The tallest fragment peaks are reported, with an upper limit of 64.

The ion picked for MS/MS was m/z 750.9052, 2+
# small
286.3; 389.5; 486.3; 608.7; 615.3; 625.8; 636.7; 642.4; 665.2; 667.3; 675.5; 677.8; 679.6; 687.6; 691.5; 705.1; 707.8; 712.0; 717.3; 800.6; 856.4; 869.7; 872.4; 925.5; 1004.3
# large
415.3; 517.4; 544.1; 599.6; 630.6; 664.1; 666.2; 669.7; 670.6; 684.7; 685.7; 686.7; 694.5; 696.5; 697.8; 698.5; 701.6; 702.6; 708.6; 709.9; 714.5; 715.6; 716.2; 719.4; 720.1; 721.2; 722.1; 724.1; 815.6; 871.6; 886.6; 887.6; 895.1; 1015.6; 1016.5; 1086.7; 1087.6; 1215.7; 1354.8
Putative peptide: LD[Carbamidomethyl]EAEANALKGGKK
Reliability: uncertain
Other possibilities: [Carbamidomethyl]-LDEAEANALKGGKK - outside chance; LDE[Carbamidomethyl]AEANALKGGKK - outside chance
These differ only in where the modification sits.
Interpreted peaks (best match):
ion	m/z
y4	389.5
y5	517.4
y6	630.6
y7	701.6
y8	815.6
y9	886.6
y10	1015.6
y11	1086.7
y11^2	544.1
y12	1215.7
y12^2	608.7
y13^2	694.5
b2	286.3
b3	415.3
b4	486.3
b5	615.3
b7	800.6
b8	871.6
b13	1354.8
y9-NH3	869.7
y7 iso1	702.6
b8 iso1	872.4
y9 iso1	887.6
y10 iso1	1016.5
y11 iso1	1087.6

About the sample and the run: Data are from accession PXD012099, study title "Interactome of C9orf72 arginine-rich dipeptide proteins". The sample originates from Drosophila melanogaster. Tandem affinity purification (protein G/streptavidin GSTAP tag, TEV cleavage) of dipeptide proteins from fly heads; trypsin digestion; C8 tip cleanup; nanoLC C18 90 min gradient; LTQ Orbitrap Velos top-15 DDA with CID; Mascot search. Experimental condition: material: brain (adult neurons); genotype: elavGS-driven polyPR (90-100 repeats) with GSTAP tag; treatment: bait: polyPR; extract: tandem affinity purification (GSTAP). The protease here was trypsin. MS2 spectra: CID, acquired on LTQ Orbitrap Velos. Fragment masses are of low resolution, good to about 0.5 m/z.